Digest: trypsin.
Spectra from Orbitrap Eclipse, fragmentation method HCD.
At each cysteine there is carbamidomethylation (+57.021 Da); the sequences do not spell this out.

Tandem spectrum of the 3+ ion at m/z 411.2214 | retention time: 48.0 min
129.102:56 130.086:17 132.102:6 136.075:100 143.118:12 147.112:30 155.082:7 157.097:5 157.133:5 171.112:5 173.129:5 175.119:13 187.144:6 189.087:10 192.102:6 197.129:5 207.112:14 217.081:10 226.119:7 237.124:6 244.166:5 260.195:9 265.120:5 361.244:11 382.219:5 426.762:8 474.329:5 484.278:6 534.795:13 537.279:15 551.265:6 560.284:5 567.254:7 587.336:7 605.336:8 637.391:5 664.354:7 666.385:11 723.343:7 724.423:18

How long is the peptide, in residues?
10 residues long.

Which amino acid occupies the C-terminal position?
It is lysine (K).

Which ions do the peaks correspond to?
mz,ion
147.112,y1
260.195,y2
361.244,y3
474.329,y4
637.391,y5
724.423,y6
426.762,y7++
484.278,y8++
534.795,y9++
265.120,b2
129.102,y1-H2O
130.086,y1-NH3
237.124,a2
189.087,internal TD-CO
217.081,internal TD
136.075,immonium Y

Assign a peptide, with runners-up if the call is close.
YTDKSYLTLK [confident, 99%]

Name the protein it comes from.
Glutathione peroxidase (Gpx8, A0A9J7JGT2), residues 82 to 91.

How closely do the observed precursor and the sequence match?
The deviation from the calculated m/z of 411.2238 is -5.9 ppm.